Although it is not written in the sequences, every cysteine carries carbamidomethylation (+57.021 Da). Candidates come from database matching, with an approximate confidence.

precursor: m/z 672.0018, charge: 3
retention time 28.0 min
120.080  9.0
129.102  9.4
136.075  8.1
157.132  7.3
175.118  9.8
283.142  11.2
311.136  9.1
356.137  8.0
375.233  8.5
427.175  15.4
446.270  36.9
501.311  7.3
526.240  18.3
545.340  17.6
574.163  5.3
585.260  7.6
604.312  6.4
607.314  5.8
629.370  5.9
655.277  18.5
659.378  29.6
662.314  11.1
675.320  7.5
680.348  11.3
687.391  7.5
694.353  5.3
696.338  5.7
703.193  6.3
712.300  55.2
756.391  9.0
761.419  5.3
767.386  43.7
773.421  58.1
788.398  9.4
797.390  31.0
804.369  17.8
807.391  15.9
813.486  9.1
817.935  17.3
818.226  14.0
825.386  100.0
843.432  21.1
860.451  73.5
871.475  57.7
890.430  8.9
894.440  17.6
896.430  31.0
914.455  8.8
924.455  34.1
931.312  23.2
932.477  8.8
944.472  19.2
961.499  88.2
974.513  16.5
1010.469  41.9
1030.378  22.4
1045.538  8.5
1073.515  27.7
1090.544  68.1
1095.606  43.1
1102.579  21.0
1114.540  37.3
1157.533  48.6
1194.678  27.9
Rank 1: MSHAVEGLVETSNNVASLR, almost certain
PTMs: none
Elemental formula: C83H140N26O30S
Calculated mass: 2012.9949 Da
Precursor mass error: -5.6 ppm
Explained intensity: 52%
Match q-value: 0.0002
Protein: Peptidase M20 dimerisation domain-containing protein (PPAR00522_LOCUS15476, A0A7S0VFN2)
Neutral mass: 2012.984 Da
Peaks accounted for: 825.386 b8, 961.499 y9, 860.451 y8, 1090.544 y10, 773.421 y7, 712.300 b7, 446.270 y4, 924.455 b9, 797.390 a8, 659.378 y6, 1073.515 y10-NH3, 843.432 y8-NH3, 944.472 y9-NH3, 655.277 b6, 526.240 b5, 545.340 y5, 427.175 b4, 175.118 y1, 756.391 y7-NH3, 375.233 y3, 356.137 b3

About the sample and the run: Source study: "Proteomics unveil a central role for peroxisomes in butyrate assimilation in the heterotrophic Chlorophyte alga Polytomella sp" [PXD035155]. Sample origin: Polytomella sp. SAG 198.80. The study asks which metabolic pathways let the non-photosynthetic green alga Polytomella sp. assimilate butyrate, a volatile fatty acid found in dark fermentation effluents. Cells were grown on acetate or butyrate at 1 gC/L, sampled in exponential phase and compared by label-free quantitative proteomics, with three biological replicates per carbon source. Sample conditions: strain: SAG 198.80; material: cells; medium: HAP medium with acetate (1 gC/L); time: exponential growth phase. Proteolytic enzyme: trypsin. Measurements were performed with Q Exactive HF as the instrument.